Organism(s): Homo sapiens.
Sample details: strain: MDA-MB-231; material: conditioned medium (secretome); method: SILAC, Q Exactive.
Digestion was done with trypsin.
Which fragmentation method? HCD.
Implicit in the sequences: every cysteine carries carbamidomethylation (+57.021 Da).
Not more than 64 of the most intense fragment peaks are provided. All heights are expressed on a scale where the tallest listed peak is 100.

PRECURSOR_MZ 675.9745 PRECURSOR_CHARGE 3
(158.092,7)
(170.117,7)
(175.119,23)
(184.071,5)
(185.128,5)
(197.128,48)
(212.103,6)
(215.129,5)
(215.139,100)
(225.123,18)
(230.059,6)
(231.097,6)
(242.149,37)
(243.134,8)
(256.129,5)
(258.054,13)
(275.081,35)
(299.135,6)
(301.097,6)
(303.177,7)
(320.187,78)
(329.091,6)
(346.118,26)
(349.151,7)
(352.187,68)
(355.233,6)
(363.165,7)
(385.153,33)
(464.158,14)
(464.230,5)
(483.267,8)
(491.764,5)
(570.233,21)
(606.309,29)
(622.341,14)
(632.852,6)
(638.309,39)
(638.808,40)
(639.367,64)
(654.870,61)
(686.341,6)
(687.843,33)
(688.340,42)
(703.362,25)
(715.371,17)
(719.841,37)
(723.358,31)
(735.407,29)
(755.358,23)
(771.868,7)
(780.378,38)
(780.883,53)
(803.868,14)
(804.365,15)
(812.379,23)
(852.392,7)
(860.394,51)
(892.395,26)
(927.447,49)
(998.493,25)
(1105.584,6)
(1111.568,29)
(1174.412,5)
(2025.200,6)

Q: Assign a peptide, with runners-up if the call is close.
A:
1. EICNAYTELNDPM[+15.9949]RQR (0.99)

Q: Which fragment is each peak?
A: 158.09 = y1-NH3 | 175.12 = y1 | 215.14 = a2 | 225.12 = b2-H2O | 243.13 = b2 | 303.18 = y2 | 320.19 = y5-CH4SO^2 | 346.12 = int(CNA) | 349.15 = int(NAY) | 352.19 = y5^2 | 385.15 = b3-H2O | 570.23 = b5-H2O | 606.31 = y4 | 638.31 = y10^2 | 638.81 = y10^2 M+1 | 639.37 = y5-CH4SO | 686.34 = y5-NH3 | 687.84 = y11-CH4SO^2 | 688.34 = y11-CH4SO^2 M+1 | 703.36 = y5 | 719.84 = y11^2 | 723.36 = y12-CH4SO^2 | 755.36 = y12^2 | 780.38 = y13-CH4SO^2 | 780.88 = y13-CH4SO^2 M+1 | 803.87 = y13-NH3^2 | 804.37 = y13-NH3^2 M+1 | 812.38 = y13^2 | 860.39 = y14-CH4SO^2 | 892.40 = y14^2